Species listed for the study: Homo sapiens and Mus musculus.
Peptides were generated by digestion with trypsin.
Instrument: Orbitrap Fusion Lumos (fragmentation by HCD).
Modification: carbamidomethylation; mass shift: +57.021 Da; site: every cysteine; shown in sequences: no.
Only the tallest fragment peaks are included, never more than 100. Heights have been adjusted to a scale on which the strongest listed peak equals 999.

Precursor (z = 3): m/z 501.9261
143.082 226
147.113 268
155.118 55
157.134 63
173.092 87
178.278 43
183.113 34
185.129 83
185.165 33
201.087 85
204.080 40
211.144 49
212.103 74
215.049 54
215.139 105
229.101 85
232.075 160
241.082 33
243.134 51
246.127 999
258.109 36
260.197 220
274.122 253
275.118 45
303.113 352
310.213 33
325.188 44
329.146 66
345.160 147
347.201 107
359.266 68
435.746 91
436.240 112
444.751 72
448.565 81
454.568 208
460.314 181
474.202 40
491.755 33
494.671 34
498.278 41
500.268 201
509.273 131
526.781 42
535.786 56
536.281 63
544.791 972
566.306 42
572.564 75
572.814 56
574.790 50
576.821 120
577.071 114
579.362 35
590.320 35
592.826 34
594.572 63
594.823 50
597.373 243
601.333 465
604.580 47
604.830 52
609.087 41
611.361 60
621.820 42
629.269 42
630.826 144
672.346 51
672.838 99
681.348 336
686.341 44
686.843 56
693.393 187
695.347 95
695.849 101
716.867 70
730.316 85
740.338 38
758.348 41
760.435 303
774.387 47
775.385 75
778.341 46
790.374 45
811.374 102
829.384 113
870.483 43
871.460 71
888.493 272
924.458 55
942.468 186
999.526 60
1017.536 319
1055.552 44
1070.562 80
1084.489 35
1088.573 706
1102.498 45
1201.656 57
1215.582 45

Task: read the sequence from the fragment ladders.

The precursor ion at m/z 501.9261 carries charge 3+, so its neutral mass is 1502.756 Da.

Start at 19.018 (water plus a proton) and follow the y series from the C-terminus:
y1 147.113: +128.095 = K
y2 260.197: +113.084 = L/I
y3 359.266: +99.069 = V
y4 460.314: +101.048 = T
y5 597.373: +137.059 = H
y6 760.435: +163.062 = Y
y7 888.493: +128.058 = Q
y8 1017.536: +129.043 = E
y9 1088.573: +71.037 = A
y10 1201.656: +113.083 = L/I
Spacing between the final y ion and MH+: 302.11 = a gap of unknown composition

With a proton (1.007) as the starting point, the b ladder from the N-terminus reads:
b2 143.082: +142.075 = perhaps A + A
b3 303.113: +160.031 = C(+57.02)

What the steps support is <gap 142.075>CLAEQYHTVLK; they leave the rest open. L = Leu or Ile.

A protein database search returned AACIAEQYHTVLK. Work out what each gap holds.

AA accounts for the 142.075 gap (calc. 142.074).
The peptide's calculated mass is 1502.755 Da.

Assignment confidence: almost certain, 99%
What each peak is: 147.113 [y1] | 260.197 [y2] | 359.266 [y3] | 460.314 [y4] | 597.373 [y5] | 760.435 [y6] | 888.493 [y7] | 444.751 [y7^2] | 1017.536 [y8] | 509.273 [y8^2] | 1088.573 [y9] | 544.791 [y9^2] | 1201.656 [y10] | 601.333 [y10^2] | 681.348 [y11^2] | 454.568 [y11^3] | 716.867 [y12^2] | 143.082 [b2] | 303.113 [b3] | 579.362 [y5-H2O] | 870.483 [y7-H2O] | 871.460 [y7-NH3] | 435.746 [y7-H2O^2] | 436.240 [y7-NH3^2] | 999.526 [y8-H2O] | 500.268 [y8-H2O^2] | 1070.562 [y9-H2O] | 535.786 [y9-H2O^2] | 536.281 [y9-NH3^2] | 592.826 [y10-NH3^2] | 672.346 [y11-H2O^2] | 672.838 [y11-NH3^2] | 275.118 [a3] | 157.134 [internal IA-CO] | 173.092 [internal AE-CO] | 185.129 [internal IA] | 201.087 [internal AE] | 204.080 [internal AC-CO] | 232.075 [internal AC] | 246.127 [internal CI-CO] | 258.109 [internal EQ] | 274.122 [internal CI] | 329.146 [internal AEQ] | 345.160 [internal ACI] | 474.202 [internal CIAE]